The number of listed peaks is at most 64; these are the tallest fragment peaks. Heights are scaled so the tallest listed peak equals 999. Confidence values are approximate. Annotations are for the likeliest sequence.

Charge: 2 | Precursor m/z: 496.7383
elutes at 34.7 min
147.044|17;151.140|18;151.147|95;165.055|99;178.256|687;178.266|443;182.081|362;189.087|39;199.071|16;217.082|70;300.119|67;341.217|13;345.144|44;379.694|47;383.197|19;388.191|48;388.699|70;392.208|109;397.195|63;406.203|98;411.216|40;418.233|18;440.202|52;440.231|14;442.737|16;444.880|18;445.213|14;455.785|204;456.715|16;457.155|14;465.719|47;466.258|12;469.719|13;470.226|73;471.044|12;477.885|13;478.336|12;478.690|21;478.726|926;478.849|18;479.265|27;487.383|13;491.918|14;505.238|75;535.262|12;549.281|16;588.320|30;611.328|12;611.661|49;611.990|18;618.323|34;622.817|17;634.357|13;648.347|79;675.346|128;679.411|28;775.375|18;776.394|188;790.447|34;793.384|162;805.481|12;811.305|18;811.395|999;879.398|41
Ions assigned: 182.08 (y1) | 505.24 (y4) | 618.32 (y5) | 675.35 (y6) | 776.39 (y7) | 388.70 (y7++) | 217.08 (b2) | 811.40 (b8) | 406.20 (b8++) | 379.69 (y7-H2O++) | 199.07 (b2-H2O) | 300.12 (b3-H2O) | 470.23 (b5-H2O) | 793.38 (b8-H2O) | 397.20 (b8-H2O++) | 189.09 (a2)
Rank 1: DTTGIHSVY, near certain, 99%
Modified residues: none
Elemental formula: C43H65N11O16
Calculated mass: 991.4611 Da
Precursor error: +1.0 ppm
Intensity explained: 41%
From protein: GTPase-activating Rap/Ran-GAP domain-like protein 3 (GARNL3, Q5VVW2)
Location: 258-266

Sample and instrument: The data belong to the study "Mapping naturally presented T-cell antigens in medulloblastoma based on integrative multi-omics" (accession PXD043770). Organism: Homo sapiens. The sample: material: brain tumor tissue; clinical group: medulloblastoma; extract: HLA class I immunoprecipitation (W6/32). The samples were not digested with a protease. Note that the data were acquired on Orbitrap Fusion Lumos with CID fragmentation.